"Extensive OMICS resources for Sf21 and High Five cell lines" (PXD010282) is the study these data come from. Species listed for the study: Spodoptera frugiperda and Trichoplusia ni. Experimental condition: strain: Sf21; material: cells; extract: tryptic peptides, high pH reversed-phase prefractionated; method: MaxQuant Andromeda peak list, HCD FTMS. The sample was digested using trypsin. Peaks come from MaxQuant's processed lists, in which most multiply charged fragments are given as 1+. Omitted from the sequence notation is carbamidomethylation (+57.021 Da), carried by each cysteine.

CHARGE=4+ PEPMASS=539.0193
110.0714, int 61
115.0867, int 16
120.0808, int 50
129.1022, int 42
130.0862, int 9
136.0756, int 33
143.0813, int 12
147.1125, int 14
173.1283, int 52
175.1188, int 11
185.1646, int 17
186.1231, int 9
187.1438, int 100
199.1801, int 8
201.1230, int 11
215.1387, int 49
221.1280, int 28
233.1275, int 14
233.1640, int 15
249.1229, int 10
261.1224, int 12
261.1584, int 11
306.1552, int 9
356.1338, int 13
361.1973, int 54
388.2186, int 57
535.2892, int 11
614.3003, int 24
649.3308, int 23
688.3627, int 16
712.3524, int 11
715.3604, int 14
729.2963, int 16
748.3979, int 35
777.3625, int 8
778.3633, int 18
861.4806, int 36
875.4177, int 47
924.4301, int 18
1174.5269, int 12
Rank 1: AATFIAPAHVSYPDHVDWR
ID confidence: 0.90
Other possibilities: -
Mods: none
Precursor error: -0.4 ppm
Intensity explained: 29%
Bond coverage: 6 of 18
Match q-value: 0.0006
Measured neutral mass: 2152.048 Da
Peak assignments: 175.1188 y(1), 361.1973 y(2), 712.3524 y(5), 924.4301 y(7), 1174.5269 y(9), 143.0813 b(2), 115.0867 a(2), 306.1552 PAH internal, 110.0714 immonium H, 120.0808 immonium F, 136.0756 immonium Y